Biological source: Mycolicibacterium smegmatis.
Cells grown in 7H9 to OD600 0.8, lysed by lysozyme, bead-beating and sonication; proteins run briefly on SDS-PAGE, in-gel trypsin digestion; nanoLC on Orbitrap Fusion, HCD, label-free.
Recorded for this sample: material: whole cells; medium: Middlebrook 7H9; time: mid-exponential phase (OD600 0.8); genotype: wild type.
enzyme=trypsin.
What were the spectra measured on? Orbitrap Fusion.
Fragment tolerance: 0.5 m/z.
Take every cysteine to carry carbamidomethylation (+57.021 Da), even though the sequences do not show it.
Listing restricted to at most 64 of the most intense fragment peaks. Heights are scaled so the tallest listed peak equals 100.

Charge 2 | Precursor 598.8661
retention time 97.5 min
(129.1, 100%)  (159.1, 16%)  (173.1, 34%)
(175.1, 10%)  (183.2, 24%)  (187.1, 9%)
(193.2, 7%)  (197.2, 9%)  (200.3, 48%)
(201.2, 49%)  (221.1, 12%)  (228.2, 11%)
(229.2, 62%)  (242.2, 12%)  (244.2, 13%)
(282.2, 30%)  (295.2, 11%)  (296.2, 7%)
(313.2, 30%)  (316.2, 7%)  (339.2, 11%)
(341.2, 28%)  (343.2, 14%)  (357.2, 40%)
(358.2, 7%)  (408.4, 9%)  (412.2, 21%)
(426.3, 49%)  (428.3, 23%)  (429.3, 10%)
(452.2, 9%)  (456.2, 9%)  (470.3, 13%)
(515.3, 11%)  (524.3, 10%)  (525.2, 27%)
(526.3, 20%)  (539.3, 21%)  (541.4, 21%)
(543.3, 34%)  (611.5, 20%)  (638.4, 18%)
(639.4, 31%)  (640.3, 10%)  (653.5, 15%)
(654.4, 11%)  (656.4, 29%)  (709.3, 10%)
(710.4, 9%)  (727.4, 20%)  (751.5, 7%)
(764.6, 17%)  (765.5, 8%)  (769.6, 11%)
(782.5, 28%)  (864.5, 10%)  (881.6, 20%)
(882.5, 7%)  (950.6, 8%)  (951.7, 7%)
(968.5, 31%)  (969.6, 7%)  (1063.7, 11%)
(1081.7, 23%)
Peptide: ISVENLIAKLP, probability 99%
PTMs: none | Calculated mass: 1195.7176 Da | Intensity explained: 45% | Protein match: Coproheme decarboxylase (chdC, A0QW25) | Residues: 221-231 | Order taken from the database: I1-S2, V3-N5
Peak labels: [(229.2, "y2"), (201.2, "b2"), (357.2, "y3"), (543.3, "b5"), (173.1, "a2"), (968.5, "b9"), (639.4, "b6-NH3"), (282.2, "b3-H2O"), (656.4, "b6"), (525.2, "b5-H2O"), (183.2, "b2-H2O"), (1081.7, "b10"), (428.3, "y4"), (541.4, "y5"), (638.4, "b6-H2O"), (1063.7, "b10-H2O"), (515.3, "a5"), (339.2, "y3-H2O"), (769.6, "b7"), (524.3, "y5-NH3"), (640.3, "b6-NH3 iso1"), (950.6, "b9-H2O"), (969.6, "b9 iso1"), (358.2, "y3 iso1")]